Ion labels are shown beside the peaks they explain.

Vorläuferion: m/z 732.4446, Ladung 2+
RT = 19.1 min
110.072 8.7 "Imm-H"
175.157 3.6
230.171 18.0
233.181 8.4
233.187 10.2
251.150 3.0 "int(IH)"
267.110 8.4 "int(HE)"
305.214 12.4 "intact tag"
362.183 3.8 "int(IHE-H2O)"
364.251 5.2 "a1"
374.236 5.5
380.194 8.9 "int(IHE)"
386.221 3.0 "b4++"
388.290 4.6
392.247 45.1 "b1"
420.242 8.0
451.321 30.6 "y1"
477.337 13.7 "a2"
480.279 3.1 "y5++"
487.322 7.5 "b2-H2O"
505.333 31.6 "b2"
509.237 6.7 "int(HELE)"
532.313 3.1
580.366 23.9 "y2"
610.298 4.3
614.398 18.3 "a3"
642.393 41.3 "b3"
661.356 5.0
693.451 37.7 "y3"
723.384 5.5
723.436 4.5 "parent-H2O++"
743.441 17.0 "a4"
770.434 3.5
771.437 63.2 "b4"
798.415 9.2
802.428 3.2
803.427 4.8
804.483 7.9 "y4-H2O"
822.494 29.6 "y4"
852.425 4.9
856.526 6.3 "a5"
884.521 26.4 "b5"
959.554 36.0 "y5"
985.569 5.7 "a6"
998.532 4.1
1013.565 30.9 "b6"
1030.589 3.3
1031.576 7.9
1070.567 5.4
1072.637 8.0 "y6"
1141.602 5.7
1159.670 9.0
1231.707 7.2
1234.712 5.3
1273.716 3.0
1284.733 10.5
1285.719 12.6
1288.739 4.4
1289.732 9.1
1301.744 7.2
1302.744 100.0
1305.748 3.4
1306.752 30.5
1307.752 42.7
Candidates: {"(tmtpro)-SIHELEK(tmtpro)": "very high, 99%"}
Theoretical neutral mass: 1462.8641 Da
Share of listed intensity explained: 60%
Bonds covered: 6 of 6
Measured neutral mass: 1462.875 Da
Order not shown by the fragments: none

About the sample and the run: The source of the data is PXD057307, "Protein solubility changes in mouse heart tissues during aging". Sample organism: Mus musculus. Conditions of this sample: material: heart tissue; fraction: 31. The digesting enzyme was trypsin. Fragmentation was carried out by HCD, with Q Exactive HF as the instrument.